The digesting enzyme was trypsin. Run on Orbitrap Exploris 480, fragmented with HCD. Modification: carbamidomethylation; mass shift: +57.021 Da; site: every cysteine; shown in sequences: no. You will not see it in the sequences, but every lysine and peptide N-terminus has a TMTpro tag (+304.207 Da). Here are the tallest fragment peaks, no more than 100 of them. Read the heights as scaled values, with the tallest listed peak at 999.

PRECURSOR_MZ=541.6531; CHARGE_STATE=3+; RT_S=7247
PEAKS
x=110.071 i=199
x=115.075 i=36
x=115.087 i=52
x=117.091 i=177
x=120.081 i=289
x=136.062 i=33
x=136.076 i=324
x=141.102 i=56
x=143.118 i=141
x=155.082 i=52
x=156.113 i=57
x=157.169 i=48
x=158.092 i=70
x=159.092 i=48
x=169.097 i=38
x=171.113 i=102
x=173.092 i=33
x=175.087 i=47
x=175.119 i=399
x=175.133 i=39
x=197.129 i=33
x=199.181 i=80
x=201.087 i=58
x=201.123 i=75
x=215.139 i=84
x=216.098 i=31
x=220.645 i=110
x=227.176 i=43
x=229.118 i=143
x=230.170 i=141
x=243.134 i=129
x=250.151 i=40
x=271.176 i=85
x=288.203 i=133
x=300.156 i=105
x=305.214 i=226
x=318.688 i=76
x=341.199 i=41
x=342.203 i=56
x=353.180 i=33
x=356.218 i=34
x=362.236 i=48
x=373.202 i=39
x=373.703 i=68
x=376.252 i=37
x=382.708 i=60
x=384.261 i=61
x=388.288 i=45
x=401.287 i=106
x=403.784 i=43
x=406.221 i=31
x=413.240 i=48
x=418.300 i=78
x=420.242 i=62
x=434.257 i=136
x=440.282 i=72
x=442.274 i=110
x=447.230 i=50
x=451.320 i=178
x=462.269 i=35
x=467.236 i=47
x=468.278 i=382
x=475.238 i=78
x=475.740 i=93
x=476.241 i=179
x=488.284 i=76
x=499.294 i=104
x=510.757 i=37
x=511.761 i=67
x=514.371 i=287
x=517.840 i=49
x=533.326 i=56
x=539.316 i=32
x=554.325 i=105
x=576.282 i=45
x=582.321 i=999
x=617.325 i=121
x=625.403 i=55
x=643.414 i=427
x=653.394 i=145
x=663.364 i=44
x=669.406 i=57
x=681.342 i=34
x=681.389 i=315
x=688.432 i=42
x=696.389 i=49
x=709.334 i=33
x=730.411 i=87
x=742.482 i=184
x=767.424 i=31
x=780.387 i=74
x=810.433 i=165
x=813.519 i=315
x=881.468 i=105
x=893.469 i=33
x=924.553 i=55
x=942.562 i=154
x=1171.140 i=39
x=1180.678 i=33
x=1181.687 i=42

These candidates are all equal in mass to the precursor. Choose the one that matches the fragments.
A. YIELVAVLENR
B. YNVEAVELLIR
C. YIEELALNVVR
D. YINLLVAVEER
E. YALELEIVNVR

Answer: B
b and y ions matched to peaks: 2 for A, 13 for B, 2 for C, 2 for D and 3 for E.

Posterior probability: 99%
Explained peaks: 175.119 (y1+), 288.203 (y2+), 401.287 (y3+), 514.371 (y4+), 643.414 (y5+), 742.482 (y6+), 813.519 (y7+), 942.562 (y8+), 468.278 (b1+), 582.321 (b2+), 681.389 (b3+), 810.433 (b4+), 881.468 (b5+), 158.092 (y1-NH3+), 271.176 (y2-NH3+), 384.261 (y3-NH3+), 625.403 (y5-H2O+), 924.553 (y8-H2O+), 440.282 (a1+), 554.325 (a2+), 653.394 (a3+), 143.118 (AV-CO internal), 171.113 (AV internal), 173.092 (EA-CO internal), 199.181 (LL-CO internal), 201.087 (EA internal), 201.123 (VE-CO internal), 215.139 (EL-CO internal), 227.176 (LL internal), 229.118 (VE internal), 243.134 (EL internal), 300.156 (VEA internal), 342.203 (VEL internal), 356.218 (ELL internal), 413.240 (AVEL internal), 136.076 (imm(Y)), 305.214 (whole tag)